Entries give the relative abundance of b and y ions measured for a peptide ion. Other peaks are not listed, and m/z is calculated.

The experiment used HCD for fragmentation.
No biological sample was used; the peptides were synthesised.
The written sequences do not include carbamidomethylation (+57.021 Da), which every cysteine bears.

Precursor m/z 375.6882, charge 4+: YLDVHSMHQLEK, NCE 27
147.113 549 y1
259.153 40 y4++
276.155 140 y2
277.155 130 b2
327.682 110 y5++
337.168 230 y8+++
370.190 330 y9+++
389.239 160 y3
392.182 60 b3
393.202 40 y6++
408.533 460 y10+++
408.866 310 b10+++
436.718 320 y7++
446.227 579 y11+++
505.248 999 y8++
517.298 220 y4
554.782 340 y9++
612.296 829 y10++
612.795 769 b10++
654.357 160 y5
785.397 120 y6
872.429 350 y7

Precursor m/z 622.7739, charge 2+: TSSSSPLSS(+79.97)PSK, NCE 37
147.113 420 y1
189.087 809 b2
234.145 210 y2
331.198 819 y3
398.186 539 y7++
498.196 140 y4
585.228 180 y5
698.312 220 y6
795.365 999 y7
882.397 300 y8
969.429 200 y9
1056.461 380 y10

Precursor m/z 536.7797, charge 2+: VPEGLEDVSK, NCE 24
197.128 50 b2
234.145 20 y2
326.171 20 b3
333.213 30 y3
487.245 999 y9++
577.283 10 y5
740.346 20 b7
747.388 50 y7
876.431 70 y8
973.484 40 y9

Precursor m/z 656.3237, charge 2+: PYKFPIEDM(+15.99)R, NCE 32
175.119 110 y1
261.123 320 b2
322.154 330 y2
388.684 80 y6++
389.218 230 b3
437.181 40 y3
462.218 40 y7++
526.266 100 y8++
536.287 559 b4
566.224 30 y4
607.797 60 y9++
679.308 40 y5
746.424 10 b6
776.361 999 y6
923.429 420 y7
990.493 20 b8
1051.524 150 y8
1214.587 30 y9

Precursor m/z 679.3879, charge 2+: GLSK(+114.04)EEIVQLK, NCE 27
147.113 130 y1
171.113 80 b2
258.145 40 b3
260.197 180 y2
388.255 220 y3
487.324 260 y4
500.283 80 b4
549.793 10 b9++
550.819 270 y8++
594.335 999 y9++
600.408 140 y5
629.325 80 b5
650.877 200 y10++
729.451 230 y6
758.368 50 b6
858.493 440 y7
871.452 100 b7
970.520 110 b8
1098.579 70 b9
1100.631 70 y8
1187.663 120 y9
1211.663 50 b10

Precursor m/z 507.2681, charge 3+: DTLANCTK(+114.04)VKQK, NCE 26
147.113 20 y1
217.082 200 b2
275.171 20 y2
330.166 40 b3
401.203 20 b4
403.266 20 y3
503.279 50 y7++
560.301 280 y8++
595.819 989 y9++
652.361 999 y10++
702.885 30 y11++
845.520 20 y6
1005.551 10 y7

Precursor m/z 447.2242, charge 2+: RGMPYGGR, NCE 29
175.119 529 y1
214.130 40 b2
232.140 30 y2
275.143 40 y5++
289.162 40 y3
331.658 30 b6++
345.170 410 b3
442.223 30 b4
452.225 30 y4
549.278 569 y5
605.286 380 b5
662.308 330 b6
680.318 250 y6
719.329 460 b7
737.340 999 y7